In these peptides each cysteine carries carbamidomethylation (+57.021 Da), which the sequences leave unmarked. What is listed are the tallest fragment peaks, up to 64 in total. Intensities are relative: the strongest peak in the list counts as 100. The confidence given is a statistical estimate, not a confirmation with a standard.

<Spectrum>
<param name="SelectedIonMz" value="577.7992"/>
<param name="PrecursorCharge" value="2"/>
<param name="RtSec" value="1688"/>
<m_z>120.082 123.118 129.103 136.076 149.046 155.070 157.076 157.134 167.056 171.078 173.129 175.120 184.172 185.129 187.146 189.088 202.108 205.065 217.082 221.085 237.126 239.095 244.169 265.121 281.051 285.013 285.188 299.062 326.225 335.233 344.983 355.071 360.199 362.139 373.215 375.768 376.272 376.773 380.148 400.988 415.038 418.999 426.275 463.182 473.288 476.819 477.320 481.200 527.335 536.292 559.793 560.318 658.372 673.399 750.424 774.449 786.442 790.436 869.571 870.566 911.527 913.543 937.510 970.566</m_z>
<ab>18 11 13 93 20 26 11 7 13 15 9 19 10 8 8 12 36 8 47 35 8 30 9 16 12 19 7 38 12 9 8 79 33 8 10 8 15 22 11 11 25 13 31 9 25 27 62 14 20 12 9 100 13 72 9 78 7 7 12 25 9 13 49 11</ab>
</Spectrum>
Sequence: TDYTLSIANR at M+1
Probability: 90%
Other possibilities: ESHAGLSLGQR - 5%
The fragments do not clearly separate these candidates.
Intensity explained: 40%; Cleavages seen: 7 of 9
What each peak is for the leading candidate:
175.120	y(1)
360.199	y(3)
473.288	y(4)
560.318	y(5)
673.399	y(6)
774.449	y(7)
937.510	y(8)
217.082	b(2)
380.148	b(3)
481.200	b(4)
362.139	b(3)-H2O
463.182	b(4)-H2O
189.088	a(2)
136.076	Y immonium

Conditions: Proteolysis was carried out with trypsin. Instrument: LTQ Orbitrap Elite, HCD.